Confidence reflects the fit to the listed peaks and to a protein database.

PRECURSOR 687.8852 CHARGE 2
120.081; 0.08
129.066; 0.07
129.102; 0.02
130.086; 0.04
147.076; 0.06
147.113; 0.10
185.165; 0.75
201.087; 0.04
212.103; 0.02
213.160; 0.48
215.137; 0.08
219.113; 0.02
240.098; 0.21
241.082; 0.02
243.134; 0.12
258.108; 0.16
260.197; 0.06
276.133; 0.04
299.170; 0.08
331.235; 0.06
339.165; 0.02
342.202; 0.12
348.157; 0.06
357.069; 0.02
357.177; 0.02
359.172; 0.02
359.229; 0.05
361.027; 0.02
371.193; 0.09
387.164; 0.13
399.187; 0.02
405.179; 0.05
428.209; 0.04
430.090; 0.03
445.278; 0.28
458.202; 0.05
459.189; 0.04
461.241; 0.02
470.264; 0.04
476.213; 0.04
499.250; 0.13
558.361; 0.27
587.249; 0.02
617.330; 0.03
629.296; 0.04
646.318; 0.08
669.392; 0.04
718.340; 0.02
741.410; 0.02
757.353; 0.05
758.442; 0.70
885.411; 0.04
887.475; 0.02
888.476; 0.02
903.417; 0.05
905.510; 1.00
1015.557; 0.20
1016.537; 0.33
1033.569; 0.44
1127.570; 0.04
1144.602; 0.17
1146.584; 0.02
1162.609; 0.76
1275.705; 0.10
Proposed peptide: VLEQFAEINAIK, secure, 99%
Mods: none; Theoretical neutral mass: 1373.7555 Da; Cleavages seen: 10 of 11; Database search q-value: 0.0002; Source protein: Uncharacterized protein LOC113502494 (LOC113502494, A0A7E5WGR5); Taxon: Trichoplusia ni; Neutral mass: 1373.756 Da
Assigned peaks: 905.510 (y8), 1162.609 (y10), 185.165 (a2), 758.442 (y7), 213.160 (b2), 1033.569 (y9), 1016.537 (y9-NH3), 445.278 (y4), 558.361 (y5), 240.098 (internal EQ-H2O), 1015.557 (y9-H2O), 1144.602 (y10-H2O), 258.108 (internal EQ), 387.164 (internal EQF-H2O), 342.202 (b3), 243.134 (internal LE), 1275.705 (y11), 147.113 (y1), 371.193 (internal LEQ), 299.170 (internal INA), 120.081 (immonium F), 215.137 (internal LE-CO), 348.157 (internal FAE), 260.197 (y2), 331.235 (y3), 405.179 (internal EQF), 470.264 (b4), 130.086 (y1-NH3), 276.133 (internal QF), 669.392 (y6-H2O), 476.213 (internal EQFA), 201.087 (internal AE), 617.330 (b5), 888.476 (y8-NH3), 357.177 (internal EIN), 219.113 (internal FA), 461.241 (internal FAEI), 129.102 (y1-H2O), 339.165 (internal EIN-H2O), 741.410 (y7-NH3)

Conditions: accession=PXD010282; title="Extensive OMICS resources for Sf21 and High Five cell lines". Organisms in this study: Spodoptera frugiperda and Trichoplusia ni. Experimental condition: strain: High Five; material: cells; extract: tryptic peptides, high pH reversed-phase prefractionated; method: MaxQuant Andromeda peak list, HCD FTMS. Proteolysis was carried out with trypsin. Processing: isotope clusters collapsed and converted to charge 1; other peaks left as measured.